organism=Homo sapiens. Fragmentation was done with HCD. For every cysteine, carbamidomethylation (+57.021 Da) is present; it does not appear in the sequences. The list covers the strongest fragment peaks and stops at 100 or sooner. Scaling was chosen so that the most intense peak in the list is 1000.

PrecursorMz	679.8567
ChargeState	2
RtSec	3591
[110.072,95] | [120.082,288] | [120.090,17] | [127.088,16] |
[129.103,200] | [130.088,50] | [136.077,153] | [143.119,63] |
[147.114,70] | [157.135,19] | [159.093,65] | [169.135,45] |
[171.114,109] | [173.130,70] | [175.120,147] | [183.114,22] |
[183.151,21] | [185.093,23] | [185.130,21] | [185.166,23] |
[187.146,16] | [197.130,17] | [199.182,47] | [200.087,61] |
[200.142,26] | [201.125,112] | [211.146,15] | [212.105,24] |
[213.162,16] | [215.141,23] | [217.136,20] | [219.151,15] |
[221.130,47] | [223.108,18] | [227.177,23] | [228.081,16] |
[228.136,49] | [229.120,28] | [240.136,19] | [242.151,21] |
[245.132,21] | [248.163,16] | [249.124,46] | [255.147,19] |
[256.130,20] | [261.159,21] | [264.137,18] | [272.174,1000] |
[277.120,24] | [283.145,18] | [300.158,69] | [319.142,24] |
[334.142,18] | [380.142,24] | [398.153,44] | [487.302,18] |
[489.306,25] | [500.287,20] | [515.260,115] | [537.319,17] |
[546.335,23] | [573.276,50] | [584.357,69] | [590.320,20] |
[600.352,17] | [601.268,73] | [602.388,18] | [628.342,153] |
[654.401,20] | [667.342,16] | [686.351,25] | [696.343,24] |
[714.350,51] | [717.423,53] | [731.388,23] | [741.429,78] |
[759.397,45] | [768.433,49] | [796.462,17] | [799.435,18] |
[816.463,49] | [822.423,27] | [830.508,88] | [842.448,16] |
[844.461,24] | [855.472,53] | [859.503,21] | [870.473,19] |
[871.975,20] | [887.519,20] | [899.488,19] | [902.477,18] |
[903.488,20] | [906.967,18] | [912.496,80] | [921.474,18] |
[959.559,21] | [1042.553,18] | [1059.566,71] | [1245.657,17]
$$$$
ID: LGEFGNLIAGDPR
Certainty: very strong
Modifications: none
Chemical formula: C60H95N17O19
Calculated mass: 1357.6990 Da
Intensity explained: 53%
Measured neutral mass: 1357.699 Da
Fragment matches:
* 120.08 = imm F
* 143.12 = a2+
* 157.14 = int(IA-CO)
* 171.11 = b2+
* 175.12 = y1+
* 185.13 = int(IA)
* 199.18 = int(LI-CO)
* 200.14 = int(NL-CO)
* 227.18 = int(LI)
* 228.14 = int(NL)
* 242.15 = int(IAG)
* 249.12 = int(EF-CO)
* 255.15 = y2-NH3+
* 272.17 = y2+
* 277.12 = int(EF)
* 300.16 = b3+
* 319.14 = int(FGN)
* 334.14 = int(GEF)
* 515.26 = y5+
* 601.27 = b6-NH3+
* 628.34 = y6+
* 714.35 = b7-NH3+
* 741.43 = y7+
* 816.46 = a8+
* 844.46 = b8+
* 855.47 = y8+
* 912.50 = y9+
* 1059.57 = y10+